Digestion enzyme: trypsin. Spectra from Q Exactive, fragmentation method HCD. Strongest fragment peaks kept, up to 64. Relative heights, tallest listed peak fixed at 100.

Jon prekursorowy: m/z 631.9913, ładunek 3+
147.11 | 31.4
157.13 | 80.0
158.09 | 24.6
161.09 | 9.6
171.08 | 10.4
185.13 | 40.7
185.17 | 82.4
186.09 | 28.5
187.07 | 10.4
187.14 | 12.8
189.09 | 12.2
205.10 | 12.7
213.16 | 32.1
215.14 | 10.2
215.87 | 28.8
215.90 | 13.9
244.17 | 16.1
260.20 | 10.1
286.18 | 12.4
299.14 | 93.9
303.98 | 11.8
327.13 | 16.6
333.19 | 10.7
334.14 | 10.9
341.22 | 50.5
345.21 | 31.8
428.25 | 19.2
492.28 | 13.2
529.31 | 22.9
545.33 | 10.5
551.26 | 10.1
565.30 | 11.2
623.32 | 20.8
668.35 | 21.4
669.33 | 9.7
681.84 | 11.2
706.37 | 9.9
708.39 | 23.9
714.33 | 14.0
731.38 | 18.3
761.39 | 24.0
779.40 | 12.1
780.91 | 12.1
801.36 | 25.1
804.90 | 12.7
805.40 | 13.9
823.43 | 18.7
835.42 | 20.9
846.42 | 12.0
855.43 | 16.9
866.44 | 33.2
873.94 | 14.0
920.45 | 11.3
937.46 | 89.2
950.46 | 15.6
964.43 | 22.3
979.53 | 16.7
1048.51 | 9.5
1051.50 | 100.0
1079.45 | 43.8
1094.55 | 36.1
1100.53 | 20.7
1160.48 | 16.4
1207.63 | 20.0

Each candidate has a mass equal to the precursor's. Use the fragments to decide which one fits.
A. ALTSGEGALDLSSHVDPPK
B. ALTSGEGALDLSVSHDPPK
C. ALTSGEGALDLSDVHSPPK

C. Matched b and y ions stand at 14 for A, 14 for B and 16 for C.

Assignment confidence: 0.99
Peak labels: 147.11: y1; 157.13: a2; 185.13: b2; 244.17: y2; 286.18: b3; 341.22: y3; 428.25: y4; 565.30: y5; 668.35: y13++; 669.33: b8-H2O; 761.39: y15++; 779.40: y7; 804.90: y16++; 805.40: y16++ M+1; 846.42: y17-H2O++; 855.43: y17++; 866.44: y8; 979.53: y9; 1094.55: y10; 1207.63: y11
Probably mixed in: NADYSYSMWK, charge 2, m/z 632.77; its peaks: 186.09: b2; 333.19: y2; 551.26: y4; 714.33: y5; 801.36: y6; 964.43: y7; 1079.45: y8